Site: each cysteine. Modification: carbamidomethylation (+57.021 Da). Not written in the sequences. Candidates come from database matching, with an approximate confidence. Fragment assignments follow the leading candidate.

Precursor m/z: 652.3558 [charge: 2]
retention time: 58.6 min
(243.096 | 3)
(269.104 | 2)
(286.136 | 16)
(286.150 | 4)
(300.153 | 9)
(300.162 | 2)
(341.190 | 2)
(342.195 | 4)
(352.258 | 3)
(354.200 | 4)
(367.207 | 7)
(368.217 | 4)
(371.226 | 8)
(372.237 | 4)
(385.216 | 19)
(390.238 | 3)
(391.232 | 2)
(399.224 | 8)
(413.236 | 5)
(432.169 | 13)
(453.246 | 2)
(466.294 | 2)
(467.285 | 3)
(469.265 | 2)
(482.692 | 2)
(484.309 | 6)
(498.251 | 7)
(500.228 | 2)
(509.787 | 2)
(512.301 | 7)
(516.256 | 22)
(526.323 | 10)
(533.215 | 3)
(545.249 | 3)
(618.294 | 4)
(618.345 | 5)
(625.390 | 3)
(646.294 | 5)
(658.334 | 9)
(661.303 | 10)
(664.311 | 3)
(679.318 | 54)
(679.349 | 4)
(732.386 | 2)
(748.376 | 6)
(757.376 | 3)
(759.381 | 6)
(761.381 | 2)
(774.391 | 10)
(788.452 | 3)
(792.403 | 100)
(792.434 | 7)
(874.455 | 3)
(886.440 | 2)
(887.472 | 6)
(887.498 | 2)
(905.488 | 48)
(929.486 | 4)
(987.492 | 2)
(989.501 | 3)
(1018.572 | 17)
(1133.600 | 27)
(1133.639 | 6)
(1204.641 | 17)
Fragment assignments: 385.216 = y3; 516.256 = y4; 679.318 = y5; 792.403 = y6; 905.488 = y7; 453.246 = y7++; 1018.572 = y8; 509.787 = y8++; 1133.600 = y9; 1204.641 = y10; 286.136 = b3; 399.224 = b4; 512.301 = b5; 625.390 = b6; 788.452 = b7; 367.207 = y3-H2O; 498.251 = y4-H2O; 661.303 = y5-H2O; 774.391 = y6-H2O; 887.472 = y7-H2O; 371.226 = a4; 484.309 = a5; 269.104 = MH internal; 300.153 = ADL internal; 390.238 = LLY internal; 413.236 = ADLL internal; 432.169 = YMH internal; 533.215 = YMHT internal; 545.249 = LYMH internal
Best hit: VADLLLYMHTK [very strong]
Modifications: none
Elemental formula: C60H98N14O16S
Error: -2.7 ppm
Bond coverage: 8 of 10
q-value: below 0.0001
Protein: Glyceraldehyde-3-phosphate dehydrogenase (gapdhs, A0A8C9ZT13)
Residues: 384-394
Measured neutral mass: 1302.697 Da

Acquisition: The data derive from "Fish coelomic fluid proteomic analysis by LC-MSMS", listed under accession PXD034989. Protease: trypsin. The data come from timsTOF Pro.